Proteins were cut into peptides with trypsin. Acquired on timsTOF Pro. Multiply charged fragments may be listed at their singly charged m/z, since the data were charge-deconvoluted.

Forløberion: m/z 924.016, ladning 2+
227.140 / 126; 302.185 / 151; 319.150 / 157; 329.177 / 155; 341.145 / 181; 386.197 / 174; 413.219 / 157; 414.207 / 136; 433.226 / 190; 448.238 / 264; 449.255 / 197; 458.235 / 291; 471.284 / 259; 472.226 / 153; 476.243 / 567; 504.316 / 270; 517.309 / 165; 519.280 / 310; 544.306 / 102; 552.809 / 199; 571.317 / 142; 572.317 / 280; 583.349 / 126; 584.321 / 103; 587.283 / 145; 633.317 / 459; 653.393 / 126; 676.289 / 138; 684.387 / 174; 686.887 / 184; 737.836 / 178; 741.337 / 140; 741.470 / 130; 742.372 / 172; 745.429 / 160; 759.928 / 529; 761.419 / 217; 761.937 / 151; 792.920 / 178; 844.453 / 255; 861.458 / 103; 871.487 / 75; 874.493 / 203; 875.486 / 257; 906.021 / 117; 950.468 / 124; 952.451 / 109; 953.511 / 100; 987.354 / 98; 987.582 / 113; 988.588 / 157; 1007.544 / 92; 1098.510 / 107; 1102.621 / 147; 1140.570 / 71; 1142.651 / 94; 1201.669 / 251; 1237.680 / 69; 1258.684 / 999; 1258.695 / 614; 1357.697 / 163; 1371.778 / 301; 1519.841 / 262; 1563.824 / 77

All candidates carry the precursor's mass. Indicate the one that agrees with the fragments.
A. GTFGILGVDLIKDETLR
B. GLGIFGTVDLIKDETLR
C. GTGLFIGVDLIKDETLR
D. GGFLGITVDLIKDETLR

GTGLFIGVDLIKDETLR (C). Per candidate, the matched b and y ions number 10 for A, 7 for B, 12 for C and 7 for D.

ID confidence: 99%
Peaks accounted for: 633.317: y5, 761.419: y6, 874.493: y7, 987.582: y8, 1102.621: y9, 1201.669: y10, 1258.695: y11, 1371.778: y12, 759.928: y13++, 329.177: b4, 476.243: b5, 745.429: b8, 458.235: b5-H2O, 571.317: b6-H2O